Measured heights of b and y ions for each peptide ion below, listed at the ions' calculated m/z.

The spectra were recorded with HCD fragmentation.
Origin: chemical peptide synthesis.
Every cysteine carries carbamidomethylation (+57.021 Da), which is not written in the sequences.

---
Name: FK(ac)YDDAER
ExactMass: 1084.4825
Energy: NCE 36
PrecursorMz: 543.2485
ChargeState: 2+
mz: [175.119, 304.162, 318.181, 375.199, 469.714, 481.245, 490.226, 605.253, 768.316, 938.421]
i: [0.190, 0.030, 0.170, 0.310, 0.030, 0.010, 0.310, 0.270, 1.000, 0.160]
label: ["y1", "y2", "b2", "y3", "y7++", "b3", "y4", "y5", "y6", "y7"]

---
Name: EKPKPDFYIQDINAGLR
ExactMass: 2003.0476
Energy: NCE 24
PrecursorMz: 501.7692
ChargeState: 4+
mz: [175.119, 242.150, 258.145, 265.656, 288.203, 345.224, 416.220, 416.262, 454.563, 503.256, 530.305, 559.798, 623.827, 643.389, 681.340, 737.882, 758.416, 794.904, 1005.504]
i: [0.040, 0.030, 0.030, 0.060, 0.030, 0.200, 0.030, 0.240, 0.040, 0.080, 1.000, 0.160, 0.090, 0.030, 0.750, 0.050, 0.070, 0.030, 0.050]
label: ["y1", "b4++", "b2", "y5++", "y2", "y3", "b10+++", "y4", "b11+++", "b8++", "y5", "b9++", "b10++", "y6", "b11++", "b12++", "y7", "b13++", "b8"]

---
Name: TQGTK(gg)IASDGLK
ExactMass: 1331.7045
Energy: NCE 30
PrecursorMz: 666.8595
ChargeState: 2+
mz: [147.113, 230.114, 260.197, 287.135, 317.218, 388.183, 432.245, 473.272, 519.277, 523.796, 552.306, 590.314, 616.336, 630.321, 703.398, 743.405, 814.442, 901.474, 945.536, 1016.501, 1046.584, 1103.605, 1186.606]
i: [0.140, 0.590, 0.030, 0.100, 0.200, 0.050, 0.070, 0.080, 0.210, 0.070, 0.190, 0.480, 0.090, 0.060, 0.390, 0.060, 0.040, 0.010, 0.210, 0.020, 0.160, 1.000, 0.020]
label: ["y1", "b2", "y2", "b3", "y3", "b4", "y4", "y8++", "y5", "y9++", "y10++", "y6", "y11++", "b5", "y7", "b6", "b7", "b8", "y8", "b9", "y9", "y10", "b11"]

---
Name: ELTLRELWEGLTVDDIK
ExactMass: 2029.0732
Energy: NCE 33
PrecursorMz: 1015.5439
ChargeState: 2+
mz: [147.113, 243.134, 260.197, 344.182, 375.224, 490.251, 585.811, 589.319, 613.367, 614.322, 690.367, 721.388, 742.409, 803.451, 843.957, 855.493, 860.472, 951.023, 989.515, 1041.573, 1170.615, 1175.594, 1227.637, 1340.721, 1441.769, 1540.837, 1655.864, 1770.891, 1883.975]
i: [0.720, 0.060, 1.000, 0.050, 0.350, 0.320, 0.030, 0.170, 0.140, 0.090, 0.280, 0.120, 0.150, 0.040, 0.040, 0.290, 0.180, 0.060, 0.080, 0.350, 0.490, 0.100, 0.380, 0.390, 0.180, 0.130, 0.250, 0.830, 0.060]
label: ["y1", "b2", "y2", "b3", "y3", "y4", "b9++", "y5", "b5", "b10++", "y6", "b12++", "b6", "y7", "y14++", "b7", "y8", "y16++", "y9", "b8", "b9", "y10", "b10", "b11", "b12", "b13", "b14", "b15", "b16"]

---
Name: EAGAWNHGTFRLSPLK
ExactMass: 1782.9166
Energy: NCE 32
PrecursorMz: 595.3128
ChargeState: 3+
mz: [147.113, 201.087, 258.108, 260.197, 329.146, 357.250, 444.282, 481.295, 509.806, 557.366, 578.335, 635.357, 713.467, 714.344, 728.396, 762.871, 763.915, 792.426, 819.413, 827.944, 860.535, 961.583, 1018.604, 1155.663, 1269.706]
i: [0.760, 0.160, 0.130, 0.140, 0.060, 0.230, 0.090, 0.050, 0.280, 0.030, 0.620, 0.720, 0.030, 0.110, 0.840, 0.030, 0.210, 1.000, 0.260, 0.230, 0.030, 0.080, 0.330, 0.080, 0.030]
label: ["y1", "b2", "b3", "y2", "b4", "y3", "y4", "y8++", "y9++", "y5", "y10++", "y11++", "y6", "b13++", "y12++", "b14++", "y13++", "y14++", "b15++", "y15++", "y7", "y8", "y9", "y10", "y11"]

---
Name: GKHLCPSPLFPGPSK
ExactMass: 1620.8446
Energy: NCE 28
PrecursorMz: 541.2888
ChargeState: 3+
mz: [147.113, 186.124, 243.140, 298.652, 316.674, 323.183, 331.198, 347.179, 388.219, 390.695, 421.742, 436.267, 439.221, 485.272, 495.763, 513.785, 569.297, 593.800, 596.297, 617.824, 632.340, 693.350, 718.871, 745.424, 780.382, 842.477, 929.509, 990.519, 1026.562, 1137.587]
i: [0.030, 0.030, 0.190, 0.020, 0.080, 0.020, 0.080, 0.070, 0.120, 0.560, 0.370, 0.080, 0.240, 1.000, 0.270, 0.060, 0.170, 0.050, 0.140, 0.010, 0.410, 0.030, 0.020, 0.100, 0.140, 0.560, 0.020, 0.110, 0.030, 0.040]
label: ["y1", "b2", "y5++", "b5++", "y6++", "b3", "y3", "b6++", "y4", "b7++", "y8++", "b4", "b8++", "y5", "b9++", "y10++", "b10++", "y11++", "b5", "b11++", "y6", "b6", "y13++", "y7", "b7", "y8", "y9", "b9", "y10", "b10"]

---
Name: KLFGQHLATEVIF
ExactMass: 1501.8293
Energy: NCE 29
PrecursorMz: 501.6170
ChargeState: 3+
mz: [166.086, 242.186, 279.170, 412.742, 448.261, 498.785, 563.306, 612.840, 669.382, 711.394, 824.478, 895.515, 1125.605, 1224.674]
i: [0.750, 0.020, 0.090, 0.010, 0.040, 0.070, 1.000, 0.900, 0.110, 0.020, 0.020, 0.030, 0.040, 0.040]
label: ["y1", "b2", "y2", "b7++", "b8++", "b9++", "b10++", "b11++", "b12++", "b6", "b7", "b8", "b10", "b11"]

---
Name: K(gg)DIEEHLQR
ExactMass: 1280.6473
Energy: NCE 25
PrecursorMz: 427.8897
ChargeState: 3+
mz: [175.119, 208.634, 277.164, 303.178, 341.685, 358.172, 406.206, 416.262, 433.704, 462.749, 471.256, 490.246, 520.262, 553.320, 600.299, 682.363, 729.341, 811.406, 866.400, 924.490, 1039.517]
i: [0.110, 0.010, 0.220, 0.250, 0.380, 0.080, 0.260, 0.480, 0.110, 0.760, 0.060, 0.040, 1.000, 0.180, 0.070, 0.120, 0.050, 0.120, 0.020, 0.060, 0.060]
label: ["y1", "y3++", "y4++", "y2", "y5++", "b2", "y6++", "y3", "b6++", "y7++", "b3", "b7++", "y8++", "y4", "b4", "y5", "b5", "y6", "b6", "y7", "y8"]

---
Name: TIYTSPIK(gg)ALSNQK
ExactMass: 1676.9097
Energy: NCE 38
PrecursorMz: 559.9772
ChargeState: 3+
mz: [147.113, 215.139, 275.171, 378.202, 389.214, 451.756, 476.246, 508.298, 556.825, 589.330, 600.341, 660.367, 902.505, 1015.589, 1112.642, 1199.674, 1300.722]
i: [0.180, 0.580, 0.110, 0.060, 0.230, 0.120, 0.790, 0.080, 0.680, 0.530, 0.180, 1.000, 0.740, 0.190, 0.400, 0.170, 0.040]
label: ["y1", "b2", "y2", "b3", "y3", "y7++", "y4", "y8++", "y9++", "y5", "y10++", "y6", "y7", "y8", "y9", "y10", "y11"]

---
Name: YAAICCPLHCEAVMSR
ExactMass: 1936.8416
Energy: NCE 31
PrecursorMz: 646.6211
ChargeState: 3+
mz: [175.119, 235.108, 262.151, 306.145, 393.191, 419.229, 492.260, 495.218, 551.760, 563.297, 600.287, 680.302, 692.340, 760.317, 816.859, 852.370, 887.896, 989.429, 1102.513, 1199.566, 1359.597, 1519.627]
i: [0.060, 0.870, 0.040, 0.480, 0.110, 0.020, 0.070, 0.230, 0.050, 0.120, 0.400, 0.330, 0.090, 0.820, 0.300, 1.000, 0.240, 0.320, 0.070, 0.450, 0.080, 0.050]
label: ["y1", "b2", "y2", "b3", "y3", "b4", "y4", "y8++", "y9++", "y5", "y10++", "y11++", "y6", "y12++", "y13++", "y7", "y15++", "y8", "y9", "y10", "y11", "y12"]

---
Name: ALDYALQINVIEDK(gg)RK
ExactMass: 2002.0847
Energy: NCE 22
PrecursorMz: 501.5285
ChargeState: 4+
mz: [185.128, 273.180, 300.155, 303.214, 372.544, 395.214, 410.238, 451.756, 452.925, 463.219, 490.619, 501.291, 514.298, 534.256, 545.352, 558.312, 568.653, 606.995, 614.854, 644.690, 647.340, 660.379, 678.883, 735.425, 770.944, 775.398, 789.421, 852.476, 888.483, 902.505]
i: [0.180, 0.020, 0.080, 0.020, 0.020, 0.020, 0.070, 0.180, 0.060, 0.120, 0.070, 0.220, 0.040, 0.370, 0.030, 0.810, 0.070, 0.080, 1.000, 0.030, 0.200, 0.010, 0.650, 0.300, 0.410, 0.150, 0.020, 0.020, 0.020, 0.030]
label: ["b2", "y3++", "b3", "y2", "y8+++", "y5++", "y9+++", "y6++", "y10+++", "b4", "y11+++", "y7++", "y12+++", "b5", "y3", "y8++", "y13+++", "y14+++", "y9++", "y15+++", "b6", "y4", "y10++", "y11++", "y12++", "b7", "y5", "y13++", "b8", "y6"]

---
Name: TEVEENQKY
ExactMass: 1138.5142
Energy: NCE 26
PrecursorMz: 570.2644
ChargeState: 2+
mz: [182.081, 231.098, 310.176, 330.166, 438.235, 455.219, 459.209, 479.727, 519.741, 552.278, 588.251, 681.320, 702.294, 810.363, 830.353, 909.431, 958.448, 1038.474]
i: [0.080, 0.980, 0.090, 0.150, 0.030, 0.130, 0.060, 0.020, 0.020, 0.120, 0.030, 0.190, 0.020, 0.490, 0.060, 1.000, 0.030, 0.040]
label: ["y1", "b2", "y2", "b3", "y3", "y7++", "b4", "b8++", "y8++", "y4", "b5", "y5", "b6", "y6", "b7", "y7", "b8", "y8"]